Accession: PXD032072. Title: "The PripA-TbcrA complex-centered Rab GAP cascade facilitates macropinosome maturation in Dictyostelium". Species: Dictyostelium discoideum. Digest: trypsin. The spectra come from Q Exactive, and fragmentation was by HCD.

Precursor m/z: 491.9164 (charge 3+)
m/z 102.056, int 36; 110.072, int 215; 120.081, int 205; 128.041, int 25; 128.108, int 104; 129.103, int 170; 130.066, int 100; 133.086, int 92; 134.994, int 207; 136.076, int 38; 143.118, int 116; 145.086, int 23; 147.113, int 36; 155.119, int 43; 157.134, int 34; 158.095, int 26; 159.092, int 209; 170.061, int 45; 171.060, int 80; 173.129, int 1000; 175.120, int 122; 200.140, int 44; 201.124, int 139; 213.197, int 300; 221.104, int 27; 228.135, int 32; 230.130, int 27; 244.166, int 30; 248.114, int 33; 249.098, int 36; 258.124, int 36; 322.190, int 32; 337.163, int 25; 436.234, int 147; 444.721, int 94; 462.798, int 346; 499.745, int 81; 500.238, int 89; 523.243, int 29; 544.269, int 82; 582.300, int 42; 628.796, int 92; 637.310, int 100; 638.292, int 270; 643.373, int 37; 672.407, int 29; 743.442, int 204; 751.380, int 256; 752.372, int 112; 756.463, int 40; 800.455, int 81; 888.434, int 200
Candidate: TVWAQHLSDNFR
Certainty: near certain, 99%
Other contenders: n/a
Elemental formula: C66H96N20O19
Calculated monoisotopic mass: 1472.7161 Da
Error: +7.7 ppm
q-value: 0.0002
Species: Dictyostelium discoideum
Precursor neutral mass: 1472.727 Da
Assignments:
110.072 Imm-H
120.081 Imm-F
158.095 y1-NH3
159.092 Imm-W
173.129 a2
175.120 y1
201.124 b2
230.130 WA-CO internal
258.124 WA internal
322.190 y2
337.163 AQH internal
436.234 y3
444.721 y7²⁺
499.745 y8-H2O²⁺
500.238 y8-NH3²⁺
523.243 WAQH internal
544.269 y9²⁺
628.796 y10-NH3²⁺
637.310 y10²⁺
638.292 y5
751.380 y6
888.434 y7